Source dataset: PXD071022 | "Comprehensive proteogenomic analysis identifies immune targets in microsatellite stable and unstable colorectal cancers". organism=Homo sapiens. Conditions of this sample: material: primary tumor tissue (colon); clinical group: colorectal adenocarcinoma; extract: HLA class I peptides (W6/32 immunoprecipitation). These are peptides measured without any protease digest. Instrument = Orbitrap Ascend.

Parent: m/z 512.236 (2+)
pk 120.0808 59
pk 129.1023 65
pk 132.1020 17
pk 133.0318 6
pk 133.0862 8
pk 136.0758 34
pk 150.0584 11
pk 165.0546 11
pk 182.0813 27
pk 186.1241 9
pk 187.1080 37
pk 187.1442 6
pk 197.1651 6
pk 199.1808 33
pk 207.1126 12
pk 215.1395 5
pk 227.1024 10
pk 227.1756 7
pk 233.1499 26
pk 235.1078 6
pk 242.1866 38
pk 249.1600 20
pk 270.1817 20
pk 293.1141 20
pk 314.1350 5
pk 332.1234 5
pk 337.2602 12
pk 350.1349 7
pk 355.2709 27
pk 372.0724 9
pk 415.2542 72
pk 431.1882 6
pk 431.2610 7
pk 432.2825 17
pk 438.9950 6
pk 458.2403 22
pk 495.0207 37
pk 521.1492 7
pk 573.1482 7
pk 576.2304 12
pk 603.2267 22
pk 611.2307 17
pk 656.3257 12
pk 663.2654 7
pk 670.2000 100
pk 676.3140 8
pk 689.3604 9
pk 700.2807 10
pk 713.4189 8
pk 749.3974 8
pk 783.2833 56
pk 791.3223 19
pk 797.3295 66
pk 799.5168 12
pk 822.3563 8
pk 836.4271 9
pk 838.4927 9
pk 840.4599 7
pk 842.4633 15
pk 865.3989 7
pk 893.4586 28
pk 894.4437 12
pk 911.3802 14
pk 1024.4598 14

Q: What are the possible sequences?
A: FSDPESQTL, 99%

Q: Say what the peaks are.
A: Imm-F = 120.0808; y1 = 132.1020; a2 = 207.1126; y2-H2O = 215.1395; y2 = 233.1499; b2 = 235.1078; b3-H2O = 332.1234; b3 = 350.1349; b5 = 576.2304; y6-H2O = 656.3257; b6 = 663.2654; b7 = 791.3223

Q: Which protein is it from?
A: Ubiquitin carboxyl-terminal hydrolase 4 (USP4, Q13107), residues 75 to 83.

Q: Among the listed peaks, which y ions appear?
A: y1 and y2.